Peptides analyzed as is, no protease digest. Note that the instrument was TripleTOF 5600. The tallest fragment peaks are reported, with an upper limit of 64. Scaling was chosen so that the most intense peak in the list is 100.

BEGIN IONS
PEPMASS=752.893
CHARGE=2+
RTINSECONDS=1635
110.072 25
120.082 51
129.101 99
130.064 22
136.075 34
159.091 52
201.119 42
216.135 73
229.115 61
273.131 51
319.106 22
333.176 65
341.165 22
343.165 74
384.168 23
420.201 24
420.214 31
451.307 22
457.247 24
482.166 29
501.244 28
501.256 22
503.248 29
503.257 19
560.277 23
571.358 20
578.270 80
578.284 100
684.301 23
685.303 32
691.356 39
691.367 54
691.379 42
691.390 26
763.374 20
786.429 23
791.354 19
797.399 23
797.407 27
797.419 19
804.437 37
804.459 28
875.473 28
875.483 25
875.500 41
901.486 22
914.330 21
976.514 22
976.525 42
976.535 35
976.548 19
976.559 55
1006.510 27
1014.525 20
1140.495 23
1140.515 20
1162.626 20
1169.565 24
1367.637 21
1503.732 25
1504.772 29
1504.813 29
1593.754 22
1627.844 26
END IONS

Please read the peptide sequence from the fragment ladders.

The precursor at m/z 752.893, charge 2+, has a neutral mass of 1503.771 Da.

y fragments, read from the C-terminus, starting with one water and one proton (19.018):
y? 333.176: +314.158 = a gap (could be K + W, in either order)
y? 420.214: +87.038 = S
y? 578.284: +158.070 = a gap (could be A + S, or G + T, in either order)
y? 691.367: +113.083 = L/I
y? 804.437: +113.070 = L/I
y? 875.483: +71.046 = A
y? 976.535: +101.052 = T
y? 1162.626: +186.091 = W
Last y ion to whole peptide (MH+): 342.15 = a gap (residues unknown)

b series, N-terminal end first, starting from the mass of a proton (1.007):
b2 229.115: +228.108 = a gap (could be D + L/I, or E + V, or M + P, in either order)
b3 343.165: +114.050 = N
b? 1014.525: +671.360 = a gap (residues unknown)

Joining the ladders at b 1014.525 and y 578.284: 87.02 = S
Joining the ladders at b 1014.525 and y 420.214: 71.05 = A

From these steps alone: (228.108 Da)NWTALLSAS(314.158 Da). Leu and Ile weigh the same, so both are written L.

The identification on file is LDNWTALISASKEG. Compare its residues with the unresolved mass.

- LD: calculated 228.111, observed 228.108
- KEG: calculated 314.159, observed 314.158
The whole peptide comes to 1503.757 Da, against 1503.771 measured.

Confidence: 99%
Fragment matches:
- 159.09: immonium W
- 201.12: a2
- 229.12: b2
- 333.18: y3
- 343.17: b3
- 420.21: y4
- 560.28: y6-H2O
- 578.28: y6
- 684.30: b6-NH3
- 691.37: y7
- 786.43: y8-H2O
- 797.40: b7-NH3
- 804.44: y8
- 875.48: y9
- 976.54: y10
- 1014.53: b9
- 1162.63: y11
- 1504.77: precursor